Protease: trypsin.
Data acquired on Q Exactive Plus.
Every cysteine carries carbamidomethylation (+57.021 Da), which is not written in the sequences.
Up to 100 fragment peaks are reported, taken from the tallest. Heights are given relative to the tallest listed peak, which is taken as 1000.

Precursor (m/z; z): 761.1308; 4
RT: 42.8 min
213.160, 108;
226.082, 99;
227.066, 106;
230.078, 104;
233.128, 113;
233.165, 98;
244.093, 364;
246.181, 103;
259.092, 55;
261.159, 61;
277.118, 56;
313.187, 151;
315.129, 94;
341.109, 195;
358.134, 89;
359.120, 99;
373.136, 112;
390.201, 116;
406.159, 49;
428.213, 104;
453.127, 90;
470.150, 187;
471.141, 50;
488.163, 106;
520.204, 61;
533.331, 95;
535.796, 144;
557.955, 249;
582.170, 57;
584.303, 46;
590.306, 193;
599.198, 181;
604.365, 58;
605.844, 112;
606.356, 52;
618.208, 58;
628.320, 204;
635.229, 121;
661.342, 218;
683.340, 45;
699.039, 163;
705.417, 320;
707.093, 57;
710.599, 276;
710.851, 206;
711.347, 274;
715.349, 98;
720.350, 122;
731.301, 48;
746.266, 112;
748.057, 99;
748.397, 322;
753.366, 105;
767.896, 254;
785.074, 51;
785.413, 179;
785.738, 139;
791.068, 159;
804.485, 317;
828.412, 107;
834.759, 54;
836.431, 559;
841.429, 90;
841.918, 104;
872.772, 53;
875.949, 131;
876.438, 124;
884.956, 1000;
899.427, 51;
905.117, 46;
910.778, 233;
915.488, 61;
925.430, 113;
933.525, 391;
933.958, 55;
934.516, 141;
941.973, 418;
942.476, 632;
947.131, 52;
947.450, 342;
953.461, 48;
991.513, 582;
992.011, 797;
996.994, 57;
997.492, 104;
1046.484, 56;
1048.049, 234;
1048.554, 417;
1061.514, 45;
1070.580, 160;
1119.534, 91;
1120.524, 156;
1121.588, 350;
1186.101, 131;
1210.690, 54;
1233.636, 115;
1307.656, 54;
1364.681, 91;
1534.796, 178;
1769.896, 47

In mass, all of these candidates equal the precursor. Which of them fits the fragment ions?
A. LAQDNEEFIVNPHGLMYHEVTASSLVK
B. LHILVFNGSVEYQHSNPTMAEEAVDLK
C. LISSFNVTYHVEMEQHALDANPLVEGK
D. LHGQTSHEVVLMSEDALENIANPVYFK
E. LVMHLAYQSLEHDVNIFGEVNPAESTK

A; LAQDNEEFIVNPHGLMYHEVTASSLVK.

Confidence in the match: 99%
Matched peaks:
| m/z | ion |
|---|---|
| 246.181 | y2 |
| 533.331 | y5 |
| 604.365 | y6 |
| 705.417 | y7 |
| 804.485 | y8 |
| 933.525 | y9 |
| 1070.580 | y10 |
| 535.796 | y10++ |
| 1233.636 | y11 |
| 1364.681 | y12 |
| 1534.796 | y14 |
| 767.896 | y14++ |
| 836.431 | y15++ |
| 557.955 | y15+++ |
| 884.956 | y16++ |
| 590.306 | y16+++ |
| 941.973 | y17++ |
| 628.320 | y17+++ |
| 991.513 | y18++ |
| 661.342 | y18+++ |
| 1048.049 | y19++ |
| 699.039 | y19+++ |
| 1121.588 | y20++ |
| 748.057 | y20+++ |
| 1186.101 | y21++ |
| 791.068 | y21+++ |
| 1307.656 | y23++ |
| 313.187 | b3 |
| 428.213 | b4 |
| 1119.534 | b19++ |
| 875.949 | y16-H2O++ |
| 876.438 | y16-NH3++ |
| 1046.484 | b18-NH3++ |
| 213.160 | int(IV) |
| 230.078 | int(DN) |
| 233.165 | int(FI-CO) |
| 244.093 | int(QD) |
| 259.092 | int(EE) |
| 261.159 | int(FI) |
| 277.118 | int(EF) |
| 315.129 | int(AQD) |
| 341.109 | int(DNE-H2O) |
| 358.134 | int(QDN) |
| 359.120 | int(DNE) |
| 373.136 | int(NEE) |
| 390.201 | int(EFI) |
| 406.159 | int(EEF) |
| 488.163 | int(DNEE) |
| 520.204 | int(NEEF) |
| 942.476 | y17++ 13C |
| 992.011 | y18++ 13C |
| 1048.554 | y19++ 13C |